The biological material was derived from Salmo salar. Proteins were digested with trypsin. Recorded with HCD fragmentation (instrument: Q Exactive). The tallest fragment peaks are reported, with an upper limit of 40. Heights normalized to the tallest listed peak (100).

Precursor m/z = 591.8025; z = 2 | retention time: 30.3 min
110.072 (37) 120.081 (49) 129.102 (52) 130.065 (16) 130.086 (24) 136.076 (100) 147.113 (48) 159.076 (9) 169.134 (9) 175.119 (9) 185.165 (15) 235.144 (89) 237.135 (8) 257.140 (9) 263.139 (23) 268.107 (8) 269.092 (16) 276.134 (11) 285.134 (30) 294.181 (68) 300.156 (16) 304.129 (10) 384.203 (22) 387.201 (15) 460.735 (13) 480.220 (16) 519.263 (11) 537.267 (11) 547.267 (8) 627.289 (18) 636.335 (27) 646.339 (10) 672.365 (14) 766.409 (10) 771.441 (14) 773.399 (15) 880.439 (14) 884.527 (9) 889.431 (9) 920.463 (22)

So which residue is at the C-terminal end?
K, that is, lysine.

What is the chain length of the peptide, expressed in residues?
A total of 9 residues.

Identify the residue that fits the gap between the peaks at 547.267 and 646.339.
Between the peaks lies a gap of 99.072, matching valine (V), for which the residue mass is 99.068.

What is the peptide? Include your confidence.
YVFHVQDFK
Match confidence: 99%

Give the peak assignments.
imm(Y) (136.076); a2 (235.144); y2 (294.181); y1-H2O (129.102); imm(F) (120.081); y1 (147.113); imm(H) (110.072); internal-FH (285.134); y5 (636.335); y1-NH3 (130.086); b2 (263.139); y7 (920.463); internal-VFH (384.203); internal-HVQD (480.220); y6 (773.399); y6++ (387.201); y7++ (460.735); y4 (537.267); b5 (646.339); internal-FH-CO (257.140); internal-HV (237.135); b4 (547.267)
Probable co-eluting peptide: ADILVSVQGGPK [z=2] - b3 (300.156); y7 (672.365); y8 (771.441); y9 (884.527)